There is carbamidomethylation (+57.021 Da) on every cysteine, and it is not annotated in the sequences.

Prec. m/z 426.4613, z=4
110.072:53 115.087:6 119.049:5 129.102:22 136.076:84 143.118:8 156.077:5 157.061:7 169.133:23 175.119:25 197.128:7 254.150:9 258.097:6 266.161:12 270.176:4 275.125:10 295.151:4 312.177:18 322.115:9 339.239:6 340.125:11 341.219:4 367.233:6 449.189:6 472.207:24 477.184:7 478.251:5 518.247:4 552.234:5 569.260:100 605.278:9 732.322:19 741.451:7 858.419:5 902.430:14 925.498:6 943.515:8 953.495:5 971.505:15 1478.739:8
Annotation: 110.072 imm. H; 136.076 imm. Y; 169.133 internal PV-CO; 175.119 y1; 197.128 internal PV; 254.150 internal PVG; 266.161 internal HK; 275.125 internal HH; 295.151 y2-NH3; 312.177 y2; 322.115 b3-H2O; 340.125 b3; 367.233 internal PVGL; 449.189 a4; 472.207 y3; 477.184 b4; 518.247 internal DHHK; 552.234 y4-NH3; 569.260 y4; 605.278 b5; 732.322 y5; 858.419 b8; 902.430 y7; 943.515 a9; 953.495 b9-H2O; 971.505 b9
Candidates:
1) SDHHKPVGLYPCHR - 99%
Molecular formula: C74H111N25O20S; Monoisotopic mass: 1701.8158 Da; Bond coverage: 10 of 13; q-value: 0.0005

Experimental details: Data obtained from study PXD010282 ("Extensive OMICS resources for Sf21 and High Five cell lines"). The study covers Spodoptera frugiperda and Trichoplusia ni. Proteins were digested with trypsin. Charge deconvolution was applied to those fragments whose charge was readable.